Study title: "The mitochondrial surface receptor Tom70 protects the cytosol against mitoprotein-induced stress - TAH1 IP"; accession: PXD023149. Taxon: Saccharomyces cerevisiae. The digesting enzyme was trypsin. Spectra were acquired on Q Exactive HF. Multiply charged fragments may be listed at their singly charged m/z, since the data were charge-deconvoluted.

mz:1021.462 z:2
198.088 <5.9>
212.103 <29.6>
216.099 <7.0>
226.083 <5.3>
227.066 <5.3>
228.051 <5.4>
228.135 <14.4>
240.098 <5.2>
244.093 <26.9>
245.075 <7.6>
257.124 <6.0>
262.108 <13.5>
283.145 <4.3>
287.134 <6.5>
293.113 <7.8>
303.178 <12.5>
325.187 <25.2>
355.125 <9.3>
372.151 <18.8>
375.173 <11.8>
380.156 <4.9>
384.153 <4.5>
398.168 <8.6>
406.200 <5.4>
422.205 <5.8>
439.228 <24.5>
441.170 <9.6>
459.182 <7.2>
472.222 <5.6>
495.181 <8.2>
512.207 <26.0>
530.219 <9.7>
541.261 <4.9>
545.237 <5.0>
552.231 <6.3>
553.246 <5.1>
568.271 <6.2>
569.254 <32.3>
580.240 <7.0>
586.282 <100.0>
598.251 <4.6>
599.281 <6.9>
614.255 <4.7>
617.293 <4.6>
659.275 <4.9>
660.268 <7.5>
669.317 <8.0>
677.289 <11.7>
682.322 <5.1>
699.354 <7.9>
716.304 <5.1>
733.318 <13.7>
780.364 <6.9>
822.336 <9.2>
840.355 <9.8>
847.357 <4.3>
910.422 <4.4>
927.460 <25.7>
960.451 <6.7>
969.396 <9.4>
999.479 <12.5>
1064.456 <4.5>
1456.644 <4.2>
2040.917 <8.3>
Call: DQQSAFYEILNM(+15.99)PNLNE
Assignment confidence: high
PTMs: oxidation on M12
Molecular formula: C88H132N22O32S
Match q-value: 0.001
Species: Staphylococcus aureus
Neutral mass: 2040.909 Da
Peptide ends: one end was not made by the enzyme
Order taken from the database: D1-Q2, P13-L15, N16-E17
Explained peaks: int PN = 212.10, a2 = 216.10, b2-H2O = 226.08, b2-NH3 = 227.07, int LN = 228.14, b2 = 244.09, y2-NH3 = 245.08, int QQ = 257.12, y2 = 262.11, int QSA = 287.13, int YE = 293.11, int PNL = 325.19, b3-NH3 = 355.13, b3 = 372.15, int YEI = 406.20, int PNLN = 439.23, b4-H2O = 441.17, b4 = 459.18, int LNM(+15.99)P = 472.22, b5-H2O = 512.21, b5 = 530.22, y5-H2O = 568.27, y5-NH3 = 569.25, y5 = 586.28, b6-H2O = 659.28, b6-NH3 = 660.27, y6-CH4SO = 669.32, b6 = 677.29, y6 = 733.32, b7-H2O = 822.34, b7 = 840.36, y7 = 847.36, y8 = 960.45, b8 = 969.40, b9-H2O = 1064.46, b12 = 1456.64